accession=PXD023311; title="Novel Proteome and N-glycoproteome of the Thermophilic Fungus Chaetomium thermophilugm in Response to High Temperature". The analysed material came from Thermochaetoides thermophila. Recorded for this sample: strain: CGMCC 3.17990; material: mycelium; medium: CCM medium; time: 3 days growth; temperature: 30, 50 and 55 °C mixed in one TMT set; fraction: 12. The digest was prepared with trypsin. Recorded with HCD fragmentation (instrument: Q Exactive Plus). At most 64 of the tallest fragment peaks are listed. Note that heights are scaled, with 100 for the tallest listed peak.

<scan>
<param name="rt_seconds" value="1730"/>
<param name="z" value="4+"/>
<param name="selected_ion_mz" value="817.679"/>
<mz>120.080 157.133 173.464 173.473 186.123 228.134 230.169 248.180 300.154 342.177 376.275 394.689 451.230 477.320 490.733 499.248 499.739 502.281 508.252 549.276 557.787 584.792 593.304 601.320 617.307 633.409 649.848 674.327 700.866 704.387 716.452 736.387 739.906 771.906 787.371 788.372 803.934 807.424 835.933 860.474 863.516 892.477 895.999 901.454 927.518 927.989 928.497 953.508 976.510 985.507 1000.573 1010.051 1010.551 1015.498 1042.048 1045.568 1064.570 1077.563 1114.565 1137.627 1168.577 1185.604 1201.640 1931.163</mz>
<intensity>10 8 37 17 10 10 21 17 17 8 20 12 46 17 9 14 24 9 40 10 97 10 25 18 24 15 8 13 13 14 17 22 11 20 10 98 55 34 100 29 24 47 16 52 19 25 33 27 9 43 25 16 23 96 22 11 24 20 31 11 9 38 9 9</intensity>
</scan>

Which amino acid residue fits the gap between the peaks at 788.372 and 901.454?
The spacing comes out at 113.082. That corresponds to leucine or isoleucine (L/I), residue mass 113.084.

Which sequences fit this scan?
(+229.16)-NGTDGNLNVAIDAIGAAAAQHHFM(+15.99)GVTK(+229.16) (prob. 0.99)

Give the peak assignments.
F immonium (120.080), int(NL) (228.134), intact tag (230.169), int(AID) (300.154), int(NLN) (342.177), y1 (376.275), y2 (477.320), b3 (502.281), y8^2 (601.320), b4 (617.307), y4 (633.409), b5 (674.327), y10^2 (700.866), y11-64^2 (704.387), y5-64 (716.452), y11^2 (736.387), y12-64^2 (739.906), y12^2 (771.906), b6 (788.372), y14-64^2 (803.934), y13^2 (807.424), y14^2 (835.933), y15-64^2 (860.474), y6-64 (863.516), y15^2 (892.477), y16-64^2 (895.999), b7 (901.454), y6 (927.518), y16^2 (927.989), y16^2 13C (928.497), y17-64^2 (953.508), y17-18^2 (976.510), y17^2 (985.507), y7-64 (1000.573), y18-64^2 (1010.051), y18-64^2 13C (1010.551), b8 (1015.498), y18^2 (1042.048), y19-64^2 (1045.568), y7 (1064.570), y19^2 (1077.563), b9 (1114.565), y8-64 (1137.627), b10-17 (1168.577), b10 (1185.604), y8 (1201.640)

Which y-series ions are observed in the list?
y1, y2, y4, y6, y7, y8, y10, y11, y12, y13, y14, y15, y16, y17, y18 and y19.